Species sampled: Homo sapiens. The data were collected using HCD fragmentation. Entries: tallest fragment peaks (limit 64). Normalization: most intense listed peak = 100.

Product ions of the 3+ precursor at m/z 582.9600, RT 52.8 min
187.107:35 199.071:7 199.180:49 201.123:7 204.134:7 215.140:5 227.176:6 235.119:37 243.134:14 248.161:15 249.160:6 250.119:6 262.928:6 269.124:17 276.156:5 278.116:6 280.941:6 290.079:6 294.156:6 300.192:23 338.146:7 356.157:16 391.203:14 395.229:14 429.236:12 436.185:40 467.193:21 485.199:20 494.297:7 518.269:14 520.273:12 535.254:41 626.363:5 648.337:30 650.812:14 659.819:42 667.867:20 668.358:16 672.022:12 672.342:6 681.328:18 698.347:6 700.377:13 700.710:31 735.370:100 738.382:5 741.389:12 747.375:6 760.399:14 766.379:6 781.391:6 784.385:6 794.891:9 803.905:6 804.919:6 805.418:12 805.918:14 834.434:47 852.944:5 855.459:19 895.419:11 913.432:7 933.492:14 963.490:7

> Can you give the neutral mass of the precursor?
Computed: 1745.858 Da. Method: (m/z − 1.00728) × 3.

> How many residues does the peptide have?
It has 16 residues.

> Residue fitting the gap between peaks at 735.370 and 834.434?
A difference of 99.064 is observed; it matches valine (V), residue mass 99.068.

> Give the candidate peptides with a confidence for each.
SVLEPGNSEVSLVC(cam)EK
P(correct): 99%
Other contenders: n/a

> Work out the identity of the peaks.
276.156: y2
436.185: y3
535.254: y4
648.337: y5
735.370: y6
834.434: y7
963.490: y8
659.819: y12²⁺
187.107: b2
300.192: b3
429.236: b4
784.385: b8
913.432: b9
650.812: y12-H2O²⁺
766.379: b8-H2O
895.419: b9-H2O
201.123: int(SL)
215.140: int(LE-CO)
243.134: int(LE)
269.124: int(PGN)
290.079: int(C(cam)E)
356.157: int(PGNS)
485.199: int(PGNSE)

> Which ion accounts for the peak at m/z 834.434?
Assignment for m/z 834.434: y7, i.e. the last 7 residues (VSLVCEK), charge 1+.

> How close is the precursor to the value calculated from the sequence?
Calculation gives m/z 582.9575, hence an error of +4.3 ppm.

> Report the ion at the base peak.
m/z 735.370 = y6; the last 6 residues (SLVCEK), charge 1+.

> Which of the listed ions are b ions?
b2, b3, b4, b8 and b9.